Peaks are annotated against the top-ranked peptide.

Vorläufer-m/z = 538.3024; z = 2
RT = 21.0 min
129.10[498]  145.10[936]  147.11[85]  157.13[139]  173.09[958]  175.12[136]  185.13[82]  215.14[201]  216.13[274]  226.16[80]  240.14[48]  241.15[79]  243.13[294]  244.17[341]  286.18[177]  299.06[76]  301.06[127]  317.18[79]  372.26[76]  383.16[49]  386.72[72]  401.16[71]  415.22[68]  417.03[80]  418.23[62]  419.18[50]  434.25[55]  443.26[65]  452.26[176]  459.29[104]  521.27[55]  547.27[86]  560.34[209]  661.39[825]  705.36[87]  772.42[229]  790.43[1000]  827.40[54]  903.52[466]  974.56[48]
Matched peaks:
129.10	y1-H2O
145.10	a2
147.11	y1
157.13	int. AI-CO
173.09	b2
185.13	int. AI
215.14	int. IE-CO
216.13	int. SK
226.16	y2-H2O
243.13	int. IE
244.17	y2
286.18	b3
317.18	int. TSK
372.26	y3
386.72	y7-H2O^2+
415.22	b4
418.23	int. TTSK
443.26	y8-H2O^2+
452.26	y8^2+
459.29	y4
560.34	y5
661.39	y6
772.42	y7-H2O
790.43	y7
903.52	y8
Call: TAIETTSKPK
Probability correct: 99%
Could also be: -
Modifications: none; Calculated monoisotopic mass: 1074.5921 Da; Error: -1.7 ppm; Intensity explained: 87%; Backbone bonds with an ion: 8 of 9; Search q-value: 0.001; Protein match: Short-chain dehydrogenase/reductase (BmSDR1, D4Q9I1); Location: 132-141

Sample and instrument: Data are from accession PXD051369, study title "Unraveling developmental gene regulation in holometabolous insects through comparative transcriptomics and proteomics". Derived from Bombyx mori. Proteolytic enzyme: trypsin. Fragmentation: HCD; instrument: Orbitrap Exploris 480.